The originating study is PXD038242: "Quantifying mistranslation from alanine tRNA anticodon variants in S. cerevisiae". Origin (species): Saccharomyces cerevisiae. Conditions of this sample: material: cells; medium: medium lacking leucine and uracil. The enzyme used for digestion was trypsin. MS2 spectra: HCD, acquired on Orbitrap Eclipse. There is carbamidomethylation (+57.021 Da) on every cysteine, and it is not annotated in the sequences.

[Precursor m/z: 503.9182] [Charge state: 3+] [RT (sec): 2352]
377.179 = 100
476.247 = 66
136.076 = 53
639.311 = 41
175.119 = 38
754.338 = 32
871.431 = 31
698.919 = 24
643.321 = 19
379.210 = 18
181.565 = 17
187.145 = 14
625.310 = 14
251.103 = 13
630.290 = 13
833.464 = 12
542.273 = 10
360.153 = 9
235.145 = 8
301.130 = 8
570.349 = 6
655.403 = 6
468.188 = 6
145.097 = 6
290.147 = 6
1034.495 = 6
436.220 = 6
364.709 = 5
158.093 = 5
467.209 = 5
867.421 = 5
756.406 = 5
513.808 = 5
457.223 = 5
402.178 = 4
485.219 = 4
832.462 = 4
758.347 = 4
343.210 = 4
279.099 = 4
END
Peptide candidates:
* LQHYTLDYVSDR (99%)
Modified residues: none
Error: +4.5 ppm
Explained intensity: 77%
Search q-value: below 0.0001
Protein: Proteasome activator BLM10 (BLM10, P43583)
Position in protein: 86-97
Organism: Saccharomyces cerevisiae
Residues whose order the peaks leave open: L1-H3
Peak labels:
ion	m/z
imm. Y	136.076
y1-NH3	158.093
y1	175.119
int(DY-CO)	251.103
int(DY)	279.099
y2	290.147
int(HY)	301.130
y3-NH3	360.153
y3	377.179
b3	379.210
int(HYT)	402.178
b7++	436.220
y4	476.247
b4	542.273
b5-H2O	625.310
y5	639.311
b5	643.321
y6	754.338
b6	756.406
y7	867.421
b7	871.431
b8	1034.495